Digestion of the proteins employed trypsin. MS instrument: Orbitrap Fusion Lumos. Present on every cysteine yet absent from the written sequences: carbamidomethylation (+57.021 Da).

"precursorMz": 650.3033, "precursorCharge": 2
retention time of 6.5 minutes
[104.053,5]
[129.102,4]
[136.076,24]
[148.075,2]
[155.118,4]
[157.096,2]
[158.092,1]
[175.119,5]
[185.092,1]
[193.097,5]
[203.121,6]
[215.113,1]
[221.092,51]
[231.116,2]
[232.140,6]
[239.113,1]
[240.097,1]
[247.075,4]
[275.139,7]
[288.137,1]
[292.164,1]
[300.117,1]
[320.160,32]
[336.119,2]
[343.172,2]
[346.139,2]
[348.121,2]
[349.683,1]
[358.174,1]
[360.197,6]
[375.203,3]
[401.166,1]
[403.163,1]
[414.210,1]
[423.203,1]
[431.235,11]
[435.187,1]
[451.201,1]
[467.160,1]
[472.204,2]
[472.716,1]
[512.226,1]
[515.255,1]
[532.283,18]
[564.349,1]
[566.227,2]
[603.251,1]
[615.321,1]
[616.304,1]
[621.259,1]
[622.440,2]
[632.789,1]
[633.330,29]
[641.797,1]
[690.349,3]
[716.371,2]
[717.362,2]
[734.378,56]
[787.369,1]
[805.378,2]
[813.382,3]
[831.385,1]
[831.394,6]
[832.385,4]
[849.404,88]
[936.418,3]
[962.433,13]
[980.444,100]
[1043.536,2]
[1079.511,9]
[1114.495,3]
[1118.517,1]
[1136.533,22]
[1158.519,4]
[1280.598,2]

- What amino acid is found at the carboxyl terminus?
  R, arginine.

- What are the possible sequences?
  - YGVMDTTTAQGR, 99%

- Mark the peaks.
  104.053 (M immonium), 129.102 (internal GV-CO), 136.076 (Y immonium), 157.096 (internal GV), 158.092 (y1-NH3), 175.119 (y1), 193.097 (a2), 203.121 (internal VM-CO), 215.113 (y2-NH3), 221.092 (b2), 231.116 (internal VM), 232.140 (y2), 247.075 (internal MD), 288.137 (internal GVM), 292.164 (a3), 320.160 (b3), 343.172 (y3-NH3), 348.121 (internal MDT), 358.174 (internal TAQG), 360.197 (y3), 403.163 (internal GVMD), 414.210 (y4-NH3), 423.203 (a4), 431.235 (y4), 451.201 (b4), 515.255 (y5-NH3), 532.283 (y5), 566.227 (b5), 615.321 (y6-H2O), 616.304 (y6-NH3), 633.330 (y6), 716.371 (y7-H2O), 734.378 (y7), 831.394 (y8-H2O), 832.385 (y8-NH3), 849.404 (y8), 962.433 (y9-H2O), 980.444 (y9), 1079.511 (y10), 1118.517 (y11-H2O), 1136.533 (y11)

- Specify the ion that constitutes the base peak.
  The peak at m/z 980.444 is assigned to y9, which represents the last 9 residues (MDTTTAQGR), charge 1+.

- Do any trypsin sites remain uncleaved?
  Zero missed sites.

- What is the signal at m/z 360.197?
  The peak at m/z 360.197 is y3: the last 3 residues (QGR), charge 1+.

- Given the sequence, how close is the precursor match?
  m/z (calc) = 650.3035; error = -0.3 ppm.